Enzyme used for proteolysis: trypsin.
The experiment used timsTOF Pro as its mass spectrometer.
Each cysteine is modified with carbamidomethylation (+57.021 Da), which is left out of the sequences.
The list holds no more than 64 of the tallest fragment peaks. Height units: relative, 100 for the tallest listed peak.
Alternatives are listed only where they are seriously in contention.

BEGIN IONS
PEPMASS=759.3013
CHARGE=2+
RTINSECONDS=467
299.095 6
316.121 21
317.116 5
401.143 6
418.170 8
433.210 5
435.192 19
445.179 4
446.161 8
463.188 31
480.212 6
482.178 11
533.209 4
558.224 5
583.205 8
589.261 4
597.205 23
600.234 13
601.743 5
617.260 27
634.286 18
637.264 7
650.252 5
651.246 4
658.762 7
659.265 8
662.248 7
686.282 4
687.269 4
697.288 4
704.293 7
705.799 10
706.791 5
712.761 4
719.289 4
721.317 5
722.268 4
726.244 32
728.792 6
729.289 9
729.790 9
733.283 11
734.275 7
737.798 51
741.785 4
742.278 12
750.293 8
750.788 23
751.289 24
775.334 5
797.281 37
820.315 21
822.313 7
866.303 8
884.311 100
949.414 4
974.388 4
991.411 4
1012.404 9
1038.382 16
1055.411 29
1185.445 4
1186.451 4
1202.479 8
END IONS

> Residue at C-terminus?
Arginine (R).

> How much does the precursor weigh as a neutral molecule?
It is 1516.588 Da, since (m/z − 1.00728) × 2 gives that value.

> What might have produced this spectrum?
SNNFK[Carbamyl]SAEDCM[Oxidation]R
Confidence in the match: probable, 90%

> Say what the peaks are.
y_3 +CM[Oxidation]R = 482.178; y_4 +D = 597.205; y_5 +E = 726.244; y_6 +A = 797.281; y_7 +S = 884.311; y_8 +K[Carbamyl] = 1055.411; y_9 +F = 1202.479; y_9++ = 601.743; y_10++ +N = 658.762; b_3 +SNN = 316.121; b_4 +F = 463.188; b_5 +K[Carbamyl] = 634.286; b_6 +S = 721.317; y_4-CH4SO = 533.209; y_5-CH4SO = 662.248; y_6-CH4SO = 733.283; y_7-CH4SO = 820.315; y_7-H2O = 866.303; y_8-CH4SO = 991.411; y_8-NH3 = 1038.382; y_9-NH3 = 1185.445; y_10-NH3++ = 650.252; b_3-NH3 = 299.095; b_4-H2O = 445.179; b_4-NH3 = 446.161; b_5-NH3 = 617.260; b_6-NH3 = 704.293; b_7-NH3 = 775.334; a_4 = 435.192; prec-H2O++ = 750.293; prec-NH3++ = 750.788; NFK[Carbamyl] internal = 433.210; y_10++ isotope = 659.265; prec-NH3++ isotope = 751.289; y_9-NH3 isotope = 1186.451

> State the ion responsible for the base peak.
The signal at m/z 884.311 is annotated y_7: the last 7 residues (SAEDCMR), charge 1+.